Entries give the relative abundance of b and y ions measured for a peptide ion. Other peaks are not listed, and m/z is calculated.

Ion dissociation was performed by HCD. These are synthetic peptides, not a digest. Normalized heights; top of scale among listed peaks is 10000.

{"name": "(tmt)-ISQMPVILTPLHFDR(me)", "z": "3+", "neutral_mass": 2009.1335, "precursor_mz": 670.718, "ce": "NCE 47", "mz": [189.1346, 294.6481, 304.1616, 343.2543, 351.1901, 399.7165, 430.2863, 451.2299, 558.3448, 588.2889, 661.3850, 689.3854, 701.3729, 786.4381, 798.4257, 885.5065, 899.4734, 998.5906, 1012.5574, 1125.6415], "height": [3501, 1100, 400, 2100, 200, 100, 2500, 1200, 10000, 900, 1801, 7798, 400, 800, 1100, 1700, 300, 200, 300, 100], "ion": ["y1", "y4^2", "y2", "b1", "y5^2", "y6^2", "b2", "y3", "b3", "y4", "y11^2", "b4", "y5", "b5", "y6", "b6", "y7", "b7", "y8", "y9"]}

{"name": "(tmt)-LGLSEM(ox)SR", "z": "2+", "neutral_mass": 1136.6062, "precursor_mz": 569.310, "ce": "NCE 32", "mz": [175.1190, 262.1510, 343.2543, 400.2757, 409.1864, 513.3598, 600.3918, 625.2610, 729.4344, 738.3451, 795.3665, 876.4698, 963.5018], "height": [6602, 2100, 5898, 1899, 2200, 4199, 3401, 1000, 10000, 500, 3899, 2100, 1200], "ion": ["y1", "y2", "b1", "b2", "y3", "b3", "b4", "y5", "b5", "y6", "y7", "b6", "b7"]}

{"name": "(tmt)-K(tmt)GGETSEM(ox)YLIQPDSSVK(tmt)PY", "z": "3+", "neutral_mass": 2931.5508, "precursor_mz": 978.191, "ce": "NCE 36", "mz": [279.1339, 415.7604, 466.2843, 509.8003, 561.3057, 574.3216, 587.4281, 636.3918, 644.4496, 647.8393, 729.3710, 735.4603, 785.9130, 822.4922, 830.5136, 842.4550, 906.4843, 909.5243, 931.5613, 1018.5933, 1024.5513, 1121.6040, 1147.6359, 1249.6626, 1362.7467], "height": [1400, 600, 400, 600, 300, 5698, 500, 2200, 100, 10000, 7500, 500, 4199, 400, 300, 900, 300, 1000, 200, 100, 300, 2600, 400, 300, 100], "ion": ["y2", "b4^2", "b5^2", "b6^2", "y8^2", "b7^2", "b1", "y3", "b2", "b8^2", "b9^2", "y4", "b10^2", "y5", "b4", "b11^2", "b12^2", "y6", "b5", "b6", "y7", "y8", "b7", "y9", "y10"]}

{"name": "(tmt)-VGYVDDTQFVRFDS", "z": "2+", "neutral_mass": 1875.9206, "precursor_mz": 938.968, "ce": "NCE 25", "mz": [763.4188, 878.4457, 886.4463, 999.4894], "height": [1666, 3333, 10000, 3333], "ion": ["b5", "b6", "b13^2", "y8"]}

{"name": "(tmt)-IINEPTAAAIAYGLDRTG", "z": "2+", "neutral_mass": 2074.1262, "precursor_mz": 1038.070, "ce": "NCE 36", "mz": [333.1881, 343.2543, 456.3383, 570.3813, 618.3206, 699.4238, 781.3839, 796.4766, 852.4210, 897.5243, 950.0305, 965.5051, 968.5614, 1000.5543, 1036.5422, 1039.5985, 1107.5793, 1110.6356, 1178.6165, 1223.7197, 1279.6641, 1294.7568, 1376.7168, 1505.7594, 1619.8024, 1732.8865], "height": [5293, 10000, 4707, 3921, 784, 5688, 980, 392, 1177, 588, 392, 784, 980, 196, 980, 1177, 980, 1765, 588, 784, 588, 784, 6860, 784, 1960, 1372], "ion": ["y3", "b1", "b2", "b3", "y6", "b4", "y7", "b5", "y8", "b6", "b16^2", "y9", "b7", "b17^2", "y10", "b8", "y11", "b9", "y12", "b10", "y13", "b11", "y14", "y15", "y16", "y17"]}

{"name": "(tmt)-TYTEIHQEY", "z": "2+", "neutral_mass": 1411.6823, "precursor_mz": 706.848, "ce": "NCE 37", "mz": [182.0812, 331.2179, 487.7609, 494.2812, 551.7902, 576.2413, 595.3289, 616.3115, 724.3715, 837.4556, 974.5145], "height": [800, 600, 700, 800, 500, 300, 1400, 100, 10000, 5098, 400], "ion": ["y1", "b1", "b6^2", "b2", "b7^2", "y4", "b3", "b8^2", "b4", "b5", "b6"]}

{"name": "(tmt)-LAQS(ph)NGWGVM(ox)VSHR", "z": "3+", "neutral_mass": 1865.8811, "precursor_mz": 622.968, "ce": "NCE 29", "mz": [175.1190, 249.6428, 312.1779, 323.1605, 343.2543, 372.6947, 399.2099, 401.2054, 414.2914, 494.2451, 498.2783, 522.7558, 542.3500, 645.3137, 744.3821, 801.4036, 880.4127, 987.4829, 1066.4921, 1123.5135], "height": [5098, 200, 2100, 2500, 1899, 1899, 5498, 4299, 2800, 2800, 4800, 1100, 2100, 7402, 1700, 10000, 2400, 700, 300, 400], "ion": ["y1", "y4^2", "y2", "y5^2", "b1", "y6^2", "y3", "y7^2", "b2", "y8^2", "y4", "y9^2", "b3", "y5", "y6", "y7", "b6", "y8", "b7", "b8"]}

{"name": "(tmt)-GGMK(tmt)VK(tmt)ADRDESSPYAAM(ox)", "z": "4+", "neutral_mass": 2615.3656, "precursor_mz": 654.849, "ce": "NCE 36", "mz": [166.0532, 237.0903, 308.1275, 466.2936, 492.3055, 544.3392, 568.2436, 582.6815, 625.6957, 654.7064, 683.7170, 716.0680, 737.9546, 770.4224, 794.1014, 817.7805, 873.5186, 1025.0719, 1155.1300], "height": [10000, 4900, 700, 100, 500, 200, 100, 1600, 600, 500, 2500, 2000, 1000, 7500, 5298, 1300, 100, 300, 200], "ion": ["y1", "y2", "y3", "b5^2", "b8^3", "b9^3", "y5", "b10^3", "b11^3", "b12^3", "b13^3", "b14^3", "b8^2", "b15^3", "b16^3", "b17^3", "b10^2", "b13^2", "b15^2"]}

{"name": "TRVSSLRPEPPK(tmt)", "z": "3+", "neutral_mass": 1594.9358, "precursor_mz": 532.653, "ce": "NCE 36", "mz": [237.1679, 258.1561, 285.6943, 376.2757, 400.7405, 444.2565, 449.2669, 473.3285, 513.7881, 531.2885, 533.3345, 570.3813, 576.8505, 620.3666, 644.3726, 669.9008, 699.4238, 796.4766, 800.4737, 1026.5691], "height": [200, 500, 1300, 1600, 1600, 200, 200, 1400, 3301, 600, 10000, 3401, 200, 1899, 300, 2600, 300, 800, 200, 200], "ion": ["y2^2", "b2", "y3^2", "y1", "b7^2", "b4", "b8^2", "y2", "b9^2", "b5", "y7^2", "y3", "y8^2", "y9^2", "b6", "y10^2", "y4", "y5", "b7", "b9"]}

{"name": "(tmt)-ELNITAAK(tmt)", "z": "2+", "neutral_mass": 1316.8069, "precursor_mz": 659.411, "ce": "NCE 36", "mz": [359.2128, 376.2757, 447.3128, 472.2969, 518.3500, 586.3398, 619.3976, 699.4238, 732.4817, 800.4716, 846.5247, 871.5087, 942.5458, 959.6087], "height": [9702, 4900, 4399, 4700, 4600, 9302, 10000, 5000, 3201, 3401, 4099, 2700, 2300, 3501], "ion": ["b1", "y1", "y2", "b2", "y3", "b3", "y4", "b4", "y5", "b5", "y6", "b6", "b7", "y7"]}